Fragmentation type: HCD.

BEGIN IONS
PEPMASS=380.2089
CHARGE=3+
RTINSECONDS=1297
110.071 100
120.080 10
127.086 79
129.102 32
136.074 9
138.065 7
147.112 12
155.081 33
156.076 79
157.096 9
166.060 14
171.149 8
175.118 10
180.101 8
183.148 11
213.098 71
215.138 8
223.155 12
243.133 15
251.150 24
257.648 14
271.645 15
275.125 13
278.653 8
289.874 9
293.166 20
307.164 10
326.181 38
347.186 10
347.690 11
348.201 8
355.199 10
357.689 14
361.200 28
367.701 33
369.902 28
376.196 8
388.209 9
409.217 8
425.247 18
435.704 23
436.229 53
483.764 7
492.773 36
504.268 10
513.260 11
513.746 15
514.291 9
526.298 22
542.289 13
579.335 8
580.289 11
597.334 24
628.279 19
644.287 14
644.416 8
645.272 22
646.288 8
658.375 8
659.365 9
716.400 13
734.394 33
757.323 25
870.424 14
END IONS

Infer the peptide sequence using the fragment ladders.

The precursor m/z of 380.2089 at charge 3+ translates to a neutral mass of 1137.605 Da.

y ions, from the C-terminus, starting at water plus a proton (19.018):
y1 156.076: +137.058 = H
y2 213.098: +57.022 = G
y3 326.181: +113.083 = L/I
y4 425.247: +99.066 = V
y5 526.298: +101.051 = T
y6 597.334: +71.036 = A
y7 734.394: +137.060 = H
MH+ minus the last y ion: 404.22 = a gap, not read here

Take a proton (1.007) as the start and read the b series from the N-terminus:
b2 155.081: +154.074 = a gap (could be G + P, in either order)
b? 542.289: +387.208 = a gap, not read here

From b 155.081, y 734.394 and the neutral mass: 250.14 = a gap (could be H + L/I, in either order)

These singly charged ions give only part of the sequence: [154.074][250.14]HATVLGH. Any L could be I.

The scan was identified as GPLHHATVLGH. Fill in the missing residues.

154.074 Da is GP, whose residues add up to 154.074.
250.14 Da is LH, whose residues add up to 250.143.
Whole peptide: calculated 1137.604 Da, measured 1137.605.

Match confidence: almost certain
Annotation: 156.076 y1 | 213.098 y2 | 326.181 y3 | 425.247 y4 | 526.298 y5 | 597.334 y6 | 734.394 y7 | 367.701 y7++ | 436.229 y8++ | 492.773 y9++ | 361.200 y10+++ | 155.081 b2 | 542.289 b5 | 271.645 b5++ | 307.164 b6++ | 357.689 b7++ | 138.065 y1-H2O | 483.764 y9-H2O++ | 127.086 a2 | 514.291 a5 | 223.155 int. LH-CO | 251.150 int. LH | 275.125 int. HH | 348.201 int. PLH | 388.209 int. LHH | 409.217 int. HATV | 110.071 imm H